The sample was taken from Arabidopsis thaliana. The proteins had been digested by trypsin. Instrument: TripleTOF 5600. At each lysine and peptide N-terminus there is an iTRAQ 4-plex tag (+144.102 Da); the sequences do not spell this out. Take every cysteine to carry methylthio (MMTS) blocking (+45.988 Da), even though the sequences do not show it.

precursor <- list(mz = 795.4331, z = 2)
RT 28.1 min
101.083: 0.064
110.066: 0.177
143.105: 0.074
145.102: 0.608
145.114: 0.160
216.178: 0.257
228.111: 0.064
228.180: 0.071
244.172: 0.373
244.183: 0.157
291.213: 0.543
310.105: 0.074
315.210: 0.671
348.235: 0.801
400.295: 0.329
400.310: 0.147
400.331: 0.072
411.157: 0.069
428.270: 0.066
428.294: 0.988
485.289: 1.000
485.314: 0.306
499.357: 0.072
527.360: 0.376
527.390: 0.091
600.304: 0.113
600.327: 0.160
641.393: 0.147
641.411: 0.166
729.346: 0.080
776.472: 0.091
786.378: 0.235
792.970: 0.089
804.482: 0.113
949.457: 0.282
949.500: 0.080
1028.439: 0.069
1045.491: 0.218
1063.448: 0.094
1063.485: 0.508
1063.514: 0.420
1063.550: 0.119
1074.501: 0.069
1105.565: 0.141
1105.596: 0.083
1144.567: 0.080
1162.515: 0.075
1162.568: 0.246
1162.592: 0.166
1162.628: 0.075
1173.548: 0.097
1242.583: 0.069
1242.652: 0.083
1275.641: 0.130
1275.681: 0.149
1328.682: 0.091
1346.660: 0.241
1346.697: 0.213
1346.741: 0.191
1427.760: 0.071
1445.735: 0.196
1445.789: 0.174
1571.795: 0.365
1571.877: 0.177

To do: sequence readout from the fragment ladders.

The precursor's neutral mass is 1588.852 Da, given m/z 795.4331 and charge 2+.

y ions: C-terminus first, starting mass water plus a proton (19.018):
y1 291.213: +272.195 = K(+144.10)
y2 348.235: +57.022 = G
y3 485.289: +137.054 = H
y4 600.327: +115.038 = D
y6 786.378: +186.051 = a gap that could be A + D, or E + G
y7 949.457: +163.079 = Y
y8 1063.485: +114.028 = N
y9 1162.568: +99.083 = V
y10 1275.641: +113.073 = L/I
y11 1346.697: +71.056 = A
Subtract the last y ion from the whole peptide (MH+): 243.16 = V with the terminal +144.10

For the b series, read from the N-terminus and start from a proton (1.007):
b2 315.210: +314.203 = a gap that could be A + V, or G + L/I, after taking off the terminal +144.10
b3 428.294: +113.084 = L/I
b4 527.360: +99.066 = V
b5 641.411: +114.051 = N
b6 804.482: +163.071 = Y
b(n) 1105.565: +301.083 = an unread stretch
Gap from the last b ion to MH+ - H2O: 466.28 = an unread stretch

From these steps alone: VALVNY(186.051 Da)DHGK. I and L are not distinguished.

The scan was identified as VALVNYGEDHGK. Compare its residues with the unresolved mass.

- GE: calculated 186.064, observed 186.051
The peptide's calculated mass is 1588.845 Da.

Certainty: 0.99
Assignments:
y3	485.289
b3	428.294
y2	348.235
b2	315.210
y1	291.213
y8	1063.485
b4	527.360
y7	949.457
y9	1162.568
y6	786.378
y8-18	1045.491
y11	1346.697
b5	641.411
y4	600.327
a3	400.310
b9	1105.565
y10	1275.641
b6	804.482
y11-18	1328.682
a6	776.472
y9-18	1144.567